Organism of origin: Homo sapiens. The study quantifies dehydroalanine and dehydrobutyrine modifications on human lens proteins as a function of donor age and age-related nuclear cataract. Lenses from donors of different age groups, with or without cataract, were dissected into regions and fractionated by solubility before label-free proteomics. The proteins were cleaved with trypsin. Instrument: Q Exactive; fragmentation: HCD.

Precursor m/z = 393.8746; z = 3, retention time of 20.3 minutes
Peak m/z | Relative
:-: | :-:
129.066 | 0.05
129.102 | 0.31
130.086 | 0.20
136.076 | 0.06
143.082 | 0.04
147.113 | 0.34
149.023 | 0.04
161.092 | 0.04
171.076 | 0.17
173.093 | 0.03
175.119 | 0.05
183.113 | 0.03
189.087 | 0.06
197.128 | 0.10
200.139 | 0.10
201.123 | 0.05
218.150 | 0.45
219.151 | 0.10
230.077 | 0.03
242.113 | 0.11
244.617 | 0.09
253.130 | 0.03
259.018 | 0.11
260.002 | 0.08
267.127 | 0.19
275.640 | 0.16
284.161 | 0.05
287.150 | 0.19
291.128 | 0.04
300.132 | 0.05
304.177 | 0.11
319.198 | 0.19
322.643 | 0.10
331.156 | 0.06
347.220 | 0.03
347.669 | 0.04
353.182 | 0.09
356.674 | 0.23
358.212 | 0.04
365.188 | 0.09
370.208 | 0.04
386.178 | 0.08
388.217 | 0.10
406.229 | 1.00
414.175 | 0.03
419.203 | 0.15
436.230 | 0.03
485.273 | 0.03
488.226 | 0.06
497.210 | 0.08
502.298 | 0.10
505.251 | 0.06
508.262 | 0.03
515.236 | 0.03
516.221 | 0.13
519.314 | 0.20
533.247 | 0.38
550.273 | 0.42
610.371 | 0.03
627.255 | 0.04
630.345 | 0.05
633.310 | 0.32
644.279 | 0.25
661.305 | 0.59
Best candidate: FRDNQISTAK (confidence 0.99)
Modified residues: none | Monoisotopic mass: 1178.6044 Da | Mass error: -2.0 ppm | Cleavages seen: 8 of 9 | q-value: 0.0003 | Protein match: Phospholipid-transporting ATPase IB (ATP8A2, Q9NTI2) | Neutral mass: 1178.602 Da | Stretches of unproven order: F1-R2
Assigned peaks: y1-H2O (129.102), y1-NH3 (130.086), y1 (147.113), int. ST-CO (161.092), int. ST-H2O (171.076), int. TA (173.093), int. ST (189.087), y2-H2O (200.139), y2-NH3 (201.123), y2 (218.150), y2+i (219.151), int. DN (230.077), b4²⁺ (267.127), b2-NH3 (287.150), b2 (304.177), y3 (319.198), b5-NH3²⁺ (322.643), b5²⁺ (331.156), int. RDN (386.178), y4-H2O (388.217), y4 (406.229), b3 (419.203), a4 (505.251), y9-NH3²⁺ (508.262), b4-H2O (515.236), b4-NH3 (516.221), y5 (519.314), b4 (533.247), y6-NH3 (630.345), a5 (633.310), b5-NH3 (644.279), b5 (661.305)